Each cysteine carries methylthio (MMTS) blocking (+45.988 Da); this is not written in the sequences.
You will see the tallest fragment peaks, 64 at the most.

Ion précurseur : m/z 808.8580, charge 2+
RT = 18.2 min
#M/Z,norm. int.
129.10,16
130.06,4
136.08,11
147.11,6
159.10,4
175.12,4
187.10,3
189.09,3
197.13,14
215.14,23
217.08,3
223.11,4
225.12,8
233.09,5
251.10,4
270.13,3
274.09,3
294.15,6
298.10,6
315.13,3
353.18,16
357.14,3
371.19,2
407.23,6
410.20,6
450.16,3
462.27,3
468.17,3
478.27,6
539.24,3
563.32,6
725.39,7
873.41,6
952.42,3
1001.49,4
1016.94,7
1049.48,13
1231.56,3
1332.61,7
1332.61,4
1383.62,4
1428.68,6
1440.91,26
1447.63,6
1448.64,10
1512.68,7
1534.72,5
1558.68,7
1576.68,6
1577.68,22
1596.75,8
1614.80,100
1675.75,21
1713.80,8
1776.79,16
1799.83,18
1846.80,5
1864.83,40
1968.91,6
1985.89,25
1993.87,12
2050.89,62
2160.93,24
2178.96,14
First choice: YSESTNDNDLALM(+15.99)K - high
Modifications: oxidation on M13 | Calculated mass: 1615.7036 Da | Share of listed intensity explained: 7% | Bond coverage: 5 of 13 | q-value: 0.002 | Protein match: Acrosin (EOD39_13908, A0A662YMB4) | Location: 132-145 | Measured neutral mass: 1615.701 Da | Order not shown by the fragments: Y1-S2, E3-L10
Identified fragments:
m/z 147.11: y1
m/z 294.15: y2
m/z 407.23: y3
m/z 478.27: y4
m/z 251.10: b2
m/z 233.09: b2-H2O
m/z 223.11: a2
m/z 136.08: Y immonium

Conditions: Sample species: Acipenser baerii. The sample: material: seminal plasma; treatment: LH-RH injection. Peptides were generated by digestion with trypsin. The data come from Orbitrap Exploris 480.